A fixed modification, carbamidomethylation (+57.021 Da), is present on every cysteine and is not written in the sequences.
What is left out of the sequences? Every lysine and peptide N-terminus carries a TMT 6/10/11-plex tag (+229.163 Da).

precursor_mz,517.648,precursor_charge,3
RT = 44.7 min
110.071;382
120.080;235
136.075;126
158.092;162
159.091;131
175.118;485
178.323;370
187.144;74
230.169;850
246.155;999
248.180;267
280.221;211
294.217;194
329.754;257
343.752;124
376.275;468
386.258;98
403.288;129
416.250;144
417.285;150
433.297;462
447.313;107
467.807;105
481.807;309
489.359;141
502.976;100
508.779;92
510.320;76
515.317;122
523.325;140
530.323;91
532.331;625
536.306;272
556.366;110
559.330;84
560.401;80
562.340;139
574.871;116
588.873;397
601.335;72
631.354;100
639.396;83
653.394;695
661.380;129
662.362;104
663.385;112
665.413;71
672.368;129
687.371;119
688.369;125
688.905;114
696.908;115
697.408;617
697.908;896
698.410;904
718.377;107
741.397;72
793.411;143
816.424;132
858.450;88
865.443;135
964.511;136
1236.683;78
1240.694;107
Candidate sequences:
#1 KVFETLEAR [99%]
Formula: C65[13C]8H121N15[15N]2O19
Matched intensity: 39%
Bonds covered: 8 of 8
Order not fixed by the main ion series: none
Annotated peaks: 120.080 = F immonium, 158.092 = y1-NH3, 175.118 = y1, 230.169 = whole tag, 246.155 = y2, 294.217 = b1²⁺, 343.752 = b2²⁺, 417.285 = b3²⁺, 481.807 = b4²⁺, 523.325 = b5-H2O²⁺, 532.331 = b5²⁺, 588.873 = b6²⁺, 653.394 = b7²⁺, 718.377 = y6, 865.443 = y7, 964.511 = y8

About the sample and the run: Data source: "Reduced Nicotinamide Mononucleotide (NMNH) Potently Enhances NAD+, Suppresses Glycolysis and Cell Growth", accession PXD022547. Sample from Homo sapiens. Conditions of this sample: material: cultured cells. Digest: trypsin. Instrument: Orbitrap Fusion Lumos; fragmentation: HCD.